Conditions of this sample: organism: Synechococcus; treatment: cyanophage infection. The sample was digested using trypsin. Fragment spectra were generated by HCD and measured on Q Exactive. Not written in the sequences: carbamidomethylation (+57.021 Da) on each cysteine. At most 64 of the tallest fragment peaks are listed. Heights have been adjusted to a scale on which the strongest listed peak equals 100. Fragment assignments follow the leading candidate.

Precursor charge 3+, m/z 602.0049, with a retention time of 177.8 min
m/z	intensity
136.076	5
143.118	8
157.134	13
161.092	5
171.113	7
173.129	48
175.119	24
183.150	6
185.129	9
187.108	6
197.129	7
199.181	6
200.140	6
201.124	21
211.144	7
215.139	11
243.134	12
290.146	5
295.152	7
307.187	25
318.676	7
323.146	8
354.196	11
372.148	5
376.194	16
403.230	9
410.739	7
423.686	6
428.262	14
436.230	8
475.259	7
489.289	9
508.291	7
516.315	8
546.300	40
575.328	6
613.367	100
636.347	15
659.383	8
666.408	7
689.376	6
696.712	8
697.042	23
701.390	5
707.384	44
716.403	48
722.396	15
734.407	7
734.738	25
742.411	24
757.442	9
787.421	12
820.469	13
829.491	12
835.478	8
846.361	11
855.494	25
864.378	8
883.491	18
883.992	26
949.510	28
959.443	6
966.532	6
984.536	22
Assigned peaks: 175.119 y_1 +R | 290.146 y_2 +D | 403.230 y_3 +L | 516.315 y_4 +L | 613.367 y_5 +P | 307.187 y_5 2+ | 742.411 y_6 +E | 855.494 y_7 +L | 984.536 y_8 +E | 508.291 b_5 | 636.347 b_6 +Q | 318.676 b_6 2+ | 707.384 b_7 +A | 354.196 b_7 2+ | 820.469 b_8 +L | 410.739 b_8 2+ | 949.510 b_9 +E | 475.259 b_9 2+ | 701.390 b_13 2+ | 966.532 y_8-H2O | 689.376 b_7-H2O | 143.118 internal VA-CO | 157.134 internal AL-CO | 171.113 internal VA | 173.129 internal TV-CO | 183.150 internal PL-CO | 185.129 internal AL | 201.124 internal TV | 211.144 internal PL | 215.139 internal LE-CO | 243.134 internal LE
Candidates, best first:
* VHTVAQALELEPLLDR, very strong
Modifications: none
Chemical formula: C80H134N22O25
Error: +2.1 ppm
Matched intensity: 57%
Order not fixed by the main ion series: V1-A5
Apparently also in the isolation window: SVM(ox)TEAGTALLGIGIGSGR/3 at m/z 602.65, with 187.108 b_2 | 376.194 y_4 | 546.300 y_6 | 659.383 y_7 | 716.403 y_8 | 829.491 y_9 | 864.378 b_9